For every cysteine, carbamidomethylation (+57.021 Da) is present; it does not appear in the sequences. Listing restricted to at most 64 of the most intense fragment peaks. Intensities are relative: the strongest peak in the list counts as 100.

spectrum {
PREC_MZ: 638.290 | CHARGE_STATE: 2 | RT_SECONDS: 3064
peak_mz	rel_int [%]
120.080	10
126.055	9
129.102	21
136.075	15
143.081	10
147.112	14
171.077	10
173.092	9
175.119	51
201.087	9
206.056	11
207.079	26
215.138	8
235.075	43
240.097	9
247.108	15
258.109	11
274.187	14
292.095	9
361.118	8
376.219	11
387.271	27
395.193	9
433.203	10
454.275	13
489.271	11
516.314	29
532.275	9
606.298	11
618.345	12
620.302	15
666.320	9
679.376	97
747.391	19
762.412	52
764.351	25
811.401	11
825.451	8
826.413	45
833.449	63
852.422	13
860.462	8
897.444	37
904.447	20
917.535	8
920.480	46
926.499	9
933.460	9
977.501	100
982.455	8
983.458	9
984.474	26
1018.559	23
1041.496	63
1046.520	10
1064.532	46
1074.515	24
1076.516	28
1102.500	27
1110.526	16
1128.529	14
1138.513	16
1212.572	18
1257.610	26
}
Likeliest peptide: M[Oxidation]SGSAM[Oxidation]YELVR
ID confidence: near certain
Mods: oxidation on M1 and oxidation on M6
Molecular formula: C52H86N14O19S2
Calculated mass: 1274.5635 Da
Share of listed intensity explained: 60%
Bonds covered: 10 of 10
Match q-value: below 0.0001
Protein match: H(+)-transporting two-sector ATPase (g.32260, A0A1B6FJR4)
Neutral mass: 1274.565 Da
Residues whose order the peaks leave open: none
Annotation: {"y9-CH4SO": 977.50, "y5": 679.38, "y9": 1041.50, "y7-CH4SO": 833.45, "y6-CH4SO": 762.41, "y1": 175.12, "y8-CH4SO": 920.48, "y10-CH4SO": 1064.53, "y6": 826.41, "b2": 235.08, "y7": 897.44, "y4": 516.31, "y3": 387.27, "y8": 984.47, "a2": 207.08, "y10-H2O": 1110.53, "Imm-Y": 136.08, "y2": 274.19, "y10": 1128.53, "b2-CH4SO": 171.08, "b3": 292.10, "b4-H2O": 361.12}

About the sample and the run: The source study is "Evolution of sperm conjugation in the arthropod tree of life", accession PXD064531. Sample details: organism: Cuerna striata; material: spermatostyles (pooled from several males); extract: SDS-PAGE gel slice, in-gel tryptic digest; fraction: gel slice 2. The proteins underwent trypsin digestion. Spectra were acquired on Orbitrap Fusion Lumos.